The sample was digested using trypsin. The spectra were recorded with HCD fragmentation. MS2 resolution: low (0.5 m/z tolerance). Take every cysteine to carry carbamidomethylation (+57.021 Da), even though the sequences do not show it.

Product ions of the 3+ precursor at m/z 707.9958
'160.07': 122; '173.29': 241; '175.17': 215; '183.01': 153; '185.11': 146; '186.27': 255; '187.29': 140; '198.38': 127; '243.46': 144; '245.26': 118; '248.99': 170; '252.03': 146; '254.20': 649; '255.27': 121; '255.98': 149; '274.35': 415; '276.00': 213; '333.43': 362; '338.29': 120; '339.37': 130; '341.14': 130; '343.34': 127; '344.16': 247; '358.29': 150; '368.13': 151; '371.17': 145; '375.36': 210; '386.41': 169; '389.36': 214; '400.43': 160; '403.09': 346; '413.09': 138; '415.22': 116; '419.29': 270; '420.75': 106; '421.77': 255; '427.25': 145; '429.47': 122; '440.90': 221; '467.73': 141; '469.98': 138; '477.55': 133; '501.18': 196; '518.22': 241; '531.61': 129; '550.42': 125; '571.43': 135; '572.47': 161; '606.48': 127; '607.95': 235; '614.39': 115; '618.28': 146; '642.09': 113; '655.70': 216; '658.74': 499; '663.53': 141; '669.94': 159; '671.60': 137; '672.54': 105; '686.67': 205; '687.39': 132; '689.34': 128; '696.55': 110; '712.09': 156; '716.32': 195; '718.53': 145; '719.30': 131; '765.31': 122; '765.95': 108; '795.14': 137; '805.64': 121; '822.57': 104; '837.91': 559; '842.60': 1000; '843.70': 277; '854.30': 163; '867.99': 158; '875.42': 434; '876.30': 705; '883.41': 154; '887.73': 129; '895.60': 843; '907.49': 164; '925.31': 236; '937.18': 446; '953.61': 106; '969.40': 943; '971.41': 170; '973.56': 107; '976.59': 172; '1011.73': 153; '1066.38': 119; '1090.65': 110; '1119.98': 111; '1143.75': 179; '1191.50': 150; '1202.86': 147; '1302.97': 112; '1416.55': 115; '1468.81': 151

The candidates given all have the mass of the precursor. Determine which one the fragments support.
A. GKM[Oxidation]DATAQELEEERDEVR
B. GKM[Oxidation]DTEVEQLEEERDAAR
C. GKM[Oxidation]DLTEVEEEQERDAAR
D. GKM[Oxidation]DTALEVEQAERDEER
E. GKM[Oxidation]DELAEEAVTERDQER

Answer: A
b and y ions matched to peaks: 12 for A, 9 for B, 6 for C, 8 for D and 8 for E.

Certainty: 95%
Assigned peaks:
ion	m/z
y1	175.17
b2	186.27
y2	274.35
b3	333.43
y3	403.09
y4	518.22
b10^2 or y8^2	531.61
y14^2	837.91
y15^2	895.60
b16^2	925.31
y16^2	969.40